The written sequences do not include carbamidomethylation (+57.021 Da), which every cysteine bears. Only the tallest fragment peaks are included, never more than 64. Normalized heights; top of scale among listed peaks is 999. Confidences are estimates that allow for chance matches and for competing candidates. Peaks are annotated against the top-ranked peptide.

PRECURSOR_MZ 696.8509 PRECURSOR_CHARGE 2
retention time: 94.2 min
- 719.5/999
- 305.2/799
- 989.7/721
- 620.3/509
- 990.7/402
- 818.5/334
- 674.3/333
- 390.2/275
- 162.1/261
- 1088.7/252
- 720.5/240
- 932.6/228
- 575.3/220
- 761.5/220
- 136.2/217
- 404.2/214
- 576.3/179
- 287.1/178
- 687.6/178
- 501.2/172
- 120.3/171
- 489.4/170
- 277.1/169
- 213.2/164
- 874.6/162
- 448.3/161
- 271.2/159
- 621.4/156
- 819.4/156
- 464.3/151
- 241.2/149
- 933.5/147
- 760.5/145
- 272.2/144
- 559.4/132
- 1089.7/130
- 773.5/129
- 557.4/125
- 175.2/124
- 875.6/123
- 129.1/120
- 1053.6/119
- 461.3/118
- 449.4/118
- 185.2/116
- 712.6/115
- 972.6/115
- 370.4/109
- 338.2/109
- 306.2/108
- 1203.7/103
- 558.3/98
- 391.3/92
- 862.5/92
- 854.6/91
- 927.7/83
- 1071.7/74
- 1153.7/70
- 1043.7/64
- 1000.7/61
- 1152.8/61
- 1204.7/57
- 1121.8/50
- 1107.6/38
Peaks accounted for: y1 175.2; y4 390.2; y5 489.4; y6 620.3; y7 719.5; y8 818.5; y9 932.6; y10 989.7; y11 1088.7; y12 1203.7; b2 305.2; b3 404.2; b4 461.3; b5 575.3; b6 674.3; b7 773.5; y3-H2O 271.2; y11-NH3 1071.7; b2-H2O 287.1; a1 162.1; a2 277.1; y4 isotope 391.3; y6 isotope 621.4; y7 isotope 720.5; y8 isotope 819.4; y9 isotope 933.5; y10 isotope 990.7; y11 isotope 1089.7; y12 isotope 1204.7
Possible peptides:
#1 [Acetyl]-FDVGNVVMVTGGR - 85%
Share of listed intensity explained: 64% | Bonds covered: 10 of 12 | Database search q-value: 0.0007 | Stretches of unproven order: T10-G12

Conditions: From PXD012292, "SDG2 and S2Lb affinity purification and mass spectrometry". The sample was sourced from Arabidopsis thaliana. Recorded for this sample: material: seedlings; time: 10 days old. Proteins were proteolysed with trypsin. Instrument = Orbitrap Fusion. Fragment tolerance: 0.5 m/z.